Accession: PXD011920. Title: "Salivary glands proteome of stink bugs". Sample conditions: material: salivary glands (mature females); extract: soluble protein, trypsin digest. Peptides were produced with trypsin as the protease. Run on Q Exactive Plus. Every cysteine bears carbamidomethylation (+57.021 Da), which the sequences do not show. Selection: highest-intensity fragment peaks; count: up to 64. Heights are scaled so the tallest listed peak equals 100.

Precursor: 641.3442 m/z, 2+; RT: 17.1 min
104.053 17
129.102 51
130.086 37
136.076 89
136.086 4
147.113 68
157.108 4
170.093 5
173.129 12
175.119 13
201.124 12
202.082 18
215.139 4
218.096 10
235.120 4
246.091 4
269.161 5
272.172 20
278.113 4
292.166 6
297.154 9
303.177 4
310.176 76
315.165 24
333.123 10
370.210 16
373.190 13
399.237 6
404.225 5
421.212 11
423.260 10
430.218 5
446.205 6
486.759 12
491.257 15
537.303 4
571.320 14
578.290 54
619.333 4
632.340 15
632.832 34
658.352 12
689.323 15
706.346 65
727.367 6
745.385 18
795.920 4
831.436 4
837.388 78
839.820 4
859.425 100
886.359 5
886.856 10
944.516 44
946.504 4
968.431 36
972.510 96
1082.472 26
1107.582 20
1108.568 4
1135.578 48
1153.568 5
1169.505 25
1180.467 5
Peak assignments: 147.11 (y1 +K), 310.18 (y2 +Y), 423.26 (y3 +L), 537.30 (y4 +N), 399.24 (b3 +RLE), 571.32 (b5 +TA), 658.35 (b6 +S), 745.39 (b7 +S), 859.43 (b8 +N), 430.22 (b8++), 972.51 (b9 +L), 486.76 (b9++), 1135.58 (b10 +Y), 129.10 (y1-H2O), 130.09 (y1-NH3), 292.17 (y2-H2O), 727.37 (b7-H2O), 421.21 (b8-H2O++), 831.44 (a8), 944.52 (a9), 1107.58 (a10), 632.34 (precursor-H2O++), 632.83 (precursor-NH3++), 202.08 (int(SN)), 136.08 (imm Y)
Match: RLETASSNLYK
Reliability: almost certain
Modified residues: none
Elemental formula: C55H92N16O19
Monoisotopic mass: 1280.6725 Da
Mass error: +1.1 ppm
Intensity explained: 59%
Bonds covered: 7 of 10
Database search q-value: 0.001
Observed mass: 1280.674 Da
Order taken from the database: R1-E3, T4-A5
Further peaks fit a co-eluting peptide: ISNMMQSSTQR/2 at m/z 641.80, with 175.12 (y1), 201.12 (b2), 303.18 (y2), 315.17 (b3), 404.23 (y3), 446.21 (b4), 491.26 (y4), 578.29 (y5), 706.35 (y6), 837.39 (y7), 968.43 (y8), 1082.47 (y9), 1169.51 (y10)